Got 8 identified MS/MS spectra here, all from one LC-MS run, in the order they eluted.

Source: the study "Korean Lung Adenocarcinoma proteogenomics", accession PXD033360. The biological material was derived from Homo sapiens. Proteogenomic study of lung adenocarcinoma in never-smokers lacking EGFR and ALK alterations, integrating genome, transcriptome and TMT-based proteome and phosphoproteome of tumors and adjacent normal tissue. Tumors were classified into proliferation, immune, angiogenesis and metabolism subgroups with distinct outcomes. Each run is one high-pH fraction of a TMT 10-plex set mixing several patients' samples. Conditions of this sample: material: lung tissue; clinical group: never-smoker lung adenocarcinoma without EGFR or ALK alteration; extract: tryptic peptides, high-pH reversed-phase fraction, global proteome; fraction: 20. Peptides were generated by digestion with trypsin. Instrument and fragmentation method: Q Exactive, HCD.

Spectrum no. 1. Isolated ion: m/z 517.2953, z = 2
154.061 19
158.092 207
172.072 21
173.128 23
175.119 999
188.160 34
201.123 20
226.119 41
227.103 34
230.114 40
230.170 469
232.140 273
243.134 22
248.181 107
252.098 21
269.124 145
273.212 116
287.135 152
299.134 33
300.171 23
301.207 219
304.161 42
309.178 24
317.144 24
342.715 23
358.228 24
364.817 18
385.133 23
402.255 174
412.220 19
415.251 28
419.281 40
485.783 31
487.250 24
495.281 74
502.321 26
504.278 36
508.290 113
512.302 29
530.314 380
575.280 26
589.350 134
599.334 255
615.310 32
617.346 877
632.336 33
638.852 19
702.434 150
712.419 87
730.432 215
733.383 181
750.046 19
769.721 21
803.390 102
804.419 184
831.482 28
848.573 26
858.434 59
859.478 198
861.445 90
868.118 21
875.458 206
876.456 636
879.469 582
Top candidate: (+229.16)-ATQSIER
Reliability: 99%
Ion assignments:
- 158.092: y1-NH3
- 173.128: internal SI-CO
- 175.119: y1
- 201.123: internal SI
- 230.114: internal TQ
- 230.170: tag ion
- 243.134: internal IE
- 273.212: a1
- 287.135: y2-NH3
- 299.134: internal TQS-H2O
- 301.207: b1
- 304.161: y2
- 317.144: internal TQS
- 402.255: b2
- 487.250: y4-NH3
- 502.321: a3
- 504.278: y4
- 508.290: prec-H2O(2+)
- 512.302: b3-H2O
- 530.314: b3
- 589.350: a4
- 599.334: b4-H2O
- 615.310: y5-NH3
- 617.346: b4
- 632.336: y5
- 702.434: a5
- 712.419: b5-H2O
- 730.432: b5
- 733.383: y6
- 831.482: a6
- 859.478: b6

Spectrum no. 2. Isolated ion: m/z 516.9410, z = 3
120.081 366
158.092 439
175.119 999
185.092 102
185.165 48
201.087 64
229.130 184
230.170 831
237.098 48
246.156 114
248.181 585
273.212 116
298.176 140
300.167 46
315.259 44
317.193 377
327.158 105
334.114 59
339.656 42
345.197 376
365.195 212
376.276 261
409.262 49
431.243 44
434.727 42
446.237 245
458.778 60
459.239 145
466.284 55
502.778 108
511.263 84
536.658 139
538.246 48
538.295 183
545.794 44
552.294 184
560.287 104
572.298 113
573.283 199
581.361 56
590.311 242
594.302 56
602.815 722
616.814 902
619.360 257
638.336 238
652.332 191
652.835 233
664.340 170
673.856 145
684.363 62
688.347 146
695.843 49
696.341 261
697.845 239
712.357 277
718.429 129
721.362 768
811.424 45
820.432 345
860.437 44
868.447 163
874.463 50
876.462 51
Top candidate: (+229.16)-DNNRVGFAEAAR
Reliability: 99%
Ion assignments:
- 120.081: imm. F
- 158.092: y1-NH3
- 175.119: y1
- 201.087: internal AE
- 229.130: y2-NH3
- 230.170: tag ion
- 246.156: y2
- 300.167: y3-NH3
- 317.193: y3
- 345.197: b1
- 365.195: b4(2+)
- 431.243: a2
- 434.727: b6-NH3(2+)
- 446.237: y4
- 459.239: b2
- 511.263: prec-NH3(3+)
- 545.794: y10(2+)
- 552.294: b8(2+)
- 573.283: b3
- 594.302: y11-NH3(2+)
- 602.815: y11(2+)
- 616.814: b9(2+)
- 652.332: b10(2+)
- 652.835: b10(2+) iso1
- 664.340: y6
- 712.357: b4-NH3
- 721.362: y7
- 811.424: b5-NH3
- 820.432: y8
- 868.447: b6-NH3

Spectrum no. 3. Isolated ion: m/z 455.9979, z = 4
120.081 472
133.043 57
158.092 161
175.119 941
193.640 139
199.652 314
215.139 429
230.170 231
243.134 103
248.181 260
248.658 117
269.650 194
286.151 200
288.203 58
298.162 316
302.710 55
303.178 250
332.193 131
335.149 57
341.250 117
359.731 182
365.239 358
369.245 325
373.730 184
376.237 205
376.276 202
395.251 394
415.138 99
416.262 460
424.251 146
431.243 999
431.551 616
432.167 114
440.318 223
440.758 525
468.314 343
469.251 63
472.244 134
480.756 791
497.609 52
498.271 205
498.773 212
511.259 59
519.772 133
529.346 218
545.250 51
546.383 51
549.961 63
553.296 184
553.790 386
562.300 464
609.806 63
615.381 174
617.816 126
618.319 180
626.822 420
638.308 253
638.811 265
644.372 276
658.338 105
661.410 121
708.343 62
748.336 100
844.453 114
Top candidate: (+229.16)-RVFNDC(+57.02)RDIIQR
Reliability: 99%
Ion assignments:
- 120.081: imm. F
- 133.043: imm. C(cam)
- 158.092: y1-NH3
- 175.119: y1
- 193.640: b1(2+)
- 230.170: tag ion
- 286.151: y2-NH3
- 303.178: y2
- 373.730: b4(2+)
- 416.262: y3
- 431.243: b5(2+)
- 431.551: b8(3+)
- 432.167: internal DC(+57.02)R
- 468.314: b2-NH3
- 469.251: b9(3+)
- 472.244: y7-NH3(2+)
- 480.756: y7(2+)
- 511.259: b6(2+)
- 529.346: y4
- 545.250: internal C(+57.02)RDI
- 615.381: b3-NH3
- 638.308: b8-NH3(2+)
- 638.811: b8-NH3(2+) iso1
- 644.372: y5
- 844.453: b5-NH3

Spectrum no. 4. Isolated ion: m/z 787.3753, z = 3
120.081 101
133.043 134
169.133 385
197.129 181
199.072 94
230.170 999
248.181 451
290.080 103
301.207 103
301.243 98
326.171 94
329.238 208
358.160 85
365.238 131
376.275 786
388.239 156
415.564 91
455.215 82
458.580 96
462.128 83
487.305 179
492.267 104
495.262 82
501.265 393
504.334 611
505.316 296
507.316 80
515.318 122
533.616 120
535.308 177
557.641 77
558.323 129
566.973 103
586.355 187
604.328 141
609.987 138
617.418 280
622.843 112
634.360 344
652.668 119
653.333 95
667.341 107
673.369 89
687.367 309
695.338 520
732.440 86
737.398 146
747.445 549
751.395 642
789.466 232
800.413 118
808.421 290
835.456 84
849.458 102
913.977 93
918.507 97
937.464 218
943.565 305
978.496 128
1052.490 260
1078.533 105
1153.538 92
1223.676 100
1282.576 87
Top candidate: (+229.16)-ASFC(+57.02)LEDTEC(+57.02)EGDIQK(+229.16)
Reliability: 99%
Ion assignments:
- 120.081: imm. F
- 133.043: imm. C(cam)
- 230.170: tag ion
- 301.207: b1
- 358.160: internal LED
- 376.275: y1
- 388.239: b2
- 462.128: internal C(+57.02)EGD
- 487.305: y2-NH3
- 504.334: y2
- 507.316: a3
- 535.308: b3
- 617.418: y3
- 667.341: a4
- 695.338: b4
- 732.440: y4
- 789.466: y5
- 808.421: b5
- 918.507: y6
- 937.464: b6
- 1052.490: b7
- 1078.533: y7
- 1153.538: b8
- 1282.576: b9

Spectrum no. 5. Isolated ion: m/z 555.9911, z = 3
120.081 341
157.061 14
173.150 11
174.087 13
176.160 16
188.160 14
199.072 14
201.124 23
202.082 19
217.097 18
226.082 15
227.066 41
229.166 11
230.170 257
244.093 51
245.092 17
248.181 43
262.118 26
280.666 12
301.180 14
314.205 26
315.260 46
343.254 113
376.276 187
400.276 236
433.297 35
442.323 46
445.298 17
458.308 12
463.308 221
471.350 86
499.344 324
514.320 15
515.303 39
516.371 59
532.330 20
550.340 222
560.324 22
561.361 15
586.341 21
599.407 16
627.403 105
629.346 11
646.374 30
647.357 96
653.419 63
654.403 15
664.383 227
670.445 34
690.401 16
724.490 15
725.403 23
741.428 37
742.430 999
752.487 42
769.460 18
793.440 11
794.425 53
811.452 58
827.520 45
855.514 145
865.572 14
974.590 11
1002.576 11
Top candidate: (+229.16)-LGVQDLFNSSK(+229.16)
Reliability: 99%
Ion assignments:
- 120.081: imm. F
- 174.087: internal NS-CO
- 202.082: internal NS
- 230.170: tag ion
- 244.093: internal QD
- 262.118: internal FN
- 315.260: a1
- 343.254: b1
- 376.276: y1
- 400.276: b2
- 445.298: y2-H2O
- 463.308: y2
- 471.350: a3
- 499.344: b3
- 532.330: y3-H2O
- 550.340: y3
- 599.407: a4
- 627.403: b4
- 646.374: y4-H2O
- 647.357: y4-NH3
- 664.383: y4
- 725.403: b5-NH3
- 742.430: b5
- 793.440: y5-H2O
- 794.425: y5-NH3
- 811.452: y5
- 827.520: a6
- 855.514: b6
- 974.590: a7
- 1002.576: b7

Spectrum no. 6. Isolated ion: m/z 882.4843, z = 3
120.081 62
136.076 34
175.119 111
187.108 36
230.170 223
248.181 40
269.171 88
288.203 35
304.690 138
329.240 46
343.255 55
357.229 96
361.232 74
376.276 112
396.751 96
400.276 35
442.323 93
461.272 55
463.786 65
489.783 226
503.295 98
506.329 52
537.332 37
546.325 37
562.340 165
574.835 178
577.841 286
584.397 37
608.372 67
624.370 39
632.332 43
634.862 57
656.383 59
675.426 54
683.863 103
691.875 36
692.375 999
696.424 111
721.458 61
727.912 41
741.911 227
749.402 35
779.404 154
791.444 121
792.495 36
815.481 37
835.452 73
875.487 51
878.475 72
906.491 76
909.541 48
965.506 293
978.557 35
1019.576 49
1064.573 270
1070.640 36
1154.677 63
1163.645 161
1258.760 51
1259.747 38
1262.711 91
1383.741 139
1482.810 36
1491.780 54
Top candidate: (+229.16)-VLRDVNLDNDVVVSVFETNIR
Reliability: 99%
Ion assignments:
- 120.081: imm. F
- 175.119: y1
- 187.108: internal VS
- 230.170: tag ion
- 288.203: y2
- 329.240: b1
- 357.229: b4(2+)
- 442.323: b2
- 463.786: b6(2+)
- 503.295: y4
- 577.841: b8(2+)
- 632.332: y5
- 634.862: b9(2+)
- 683.863: b10-NH3(2+)
- 692.375: b10(2+)
- 696.424: b4-NH3
- 741.911: b11(2+)
- 779.404: y6
- 791.444: b12(2+)
- 875.487: b14-H2O(2+)
- 878.475: y7
- 909.541: b6-NH3
- 965.506: y8
- 1064.573: y9
- 1154.677: b8
- 1163.645: y10
- 1262.711: y11
- 1383.741: b10
- 1482.810: b11
- 1491.780: y13

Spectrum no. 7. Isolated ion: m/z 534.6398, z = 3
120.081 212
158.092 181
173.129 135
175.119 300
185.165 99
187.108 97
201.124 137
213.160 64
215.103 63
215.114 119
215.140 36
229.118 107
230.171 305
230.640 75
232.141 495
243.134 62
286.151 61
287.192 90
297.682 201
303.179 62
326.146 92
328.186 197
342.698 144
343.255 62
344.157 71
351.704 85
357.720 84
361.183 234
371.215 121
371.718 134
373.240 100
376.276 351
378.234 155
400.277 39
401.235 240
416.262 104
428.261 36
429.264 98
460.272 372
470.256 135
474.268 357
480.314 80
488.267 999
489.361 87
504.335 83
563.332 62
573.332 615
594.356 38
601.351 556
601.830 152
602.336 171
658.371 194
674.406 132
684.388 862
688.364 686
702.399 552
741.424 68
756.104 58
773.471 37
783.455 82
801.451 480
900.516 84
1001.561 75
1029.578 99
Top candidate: (+229.16)-GNSLTVLDVLEGR
Reliability: 99%
Ion assignments:
- 158.092: y1-NH3
- 173.129: internal SL-CO
- 175.119: y1
- 185.165: internal VL-CO
- 187.108: internal DV-CO
- 201.124: internal SL
- 213.160: internal VL
- 215.103: internal DV
- 215.114: y2-NH3
- 215.140: internal LT
- 229.118: internal LD
- 230.171: tag ion
- 232.141: y2
- 243.134: internal LE
- 287.192: b1
- 328.186: internal VLD
- 344.157: y3-NH3
- 361.183: y3
- 373.240: a2
- 401.235: b2
- 460.272: a3
- 470.256: b3-H2O
- 474.268: y4
- 488.267: b3
- 573.332: y5
- 601.351: b4
- 658.371: y12(2+)
- 674.406: a5
- 684.388: b5-H2O
- 688.364: y6
- 702.399: b5
- 783.455: b6-H2O
- 900.516: y8
- 1001.561: y9
- 1029.578: b8

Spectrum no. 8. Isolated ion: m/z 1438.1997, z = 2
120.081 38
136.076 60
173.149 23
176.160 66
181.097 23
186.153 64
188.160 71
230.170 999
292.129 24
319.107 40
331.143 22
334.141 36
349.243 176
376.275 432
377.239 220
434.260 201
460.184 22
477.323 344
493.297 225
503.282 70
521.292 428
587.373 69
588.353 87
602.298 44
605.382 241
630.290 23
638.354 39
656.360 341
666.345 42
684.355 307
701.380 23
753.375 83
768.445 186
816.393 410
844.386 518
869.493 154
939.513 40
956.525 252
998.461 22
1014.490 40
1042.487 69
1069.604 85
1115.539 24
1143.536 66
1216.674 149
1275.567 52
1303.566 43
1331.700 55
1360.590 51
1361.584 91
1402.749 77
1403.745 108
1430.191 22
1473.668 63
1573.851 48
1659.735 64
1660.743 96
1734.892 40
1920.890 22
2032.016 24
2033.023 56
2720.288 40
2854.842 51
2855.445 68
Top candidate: (+229.16)-FGSYC(+57.02)PTTC(+57.02)GIADFLSTYQTK(+229.16)
Reliability: 99%
Ion assignments:
- 120.081: imm. F
- 136.076: imm. Y
- 230.170: tag ion
- 292.129: internal YQ
- 319.107: internal TC(+57.02)G
- 331.143: internal C(+57.02)GI
- 334.141: internal ADF
- 349.243: a1
- 376.275: y1
- 377.239: b1
- 434.260: b2
- 460.184: internal C(+57.02)PTT
- 477.323: y2
- 493.297: a3
- 503.282: b3-H2O
- 521.292: b3
- 587.373: y3-H2O
- 588.353: y3-NH3
- 605.382: y3
- 630.290: internal PTTC(+57.02)GI
- 656.360: a4
- 666.345: b4-H2O
- 684.355: b4
- 768.445: y4
- 816.393: a5
- 844.386: b5
- 869.493: y5
- 956.525: y6
- 1014.490: a7
- 1042.487: b7
- 1069.604: y7
- 1115.539: a8
- 1143.536: b8
- 1216.674: y8
- 1275.567: a9
- 1303.566: b9
- 1331.700: y9
- 1360.590: b10
- 1402.749: y10
- 1403.745: y10 iso1
- 1473.668: b11
- 1659.735: b13
- 1660.743: b13 iso1
- 2032.016: y16
- 2033.023: y16 iso1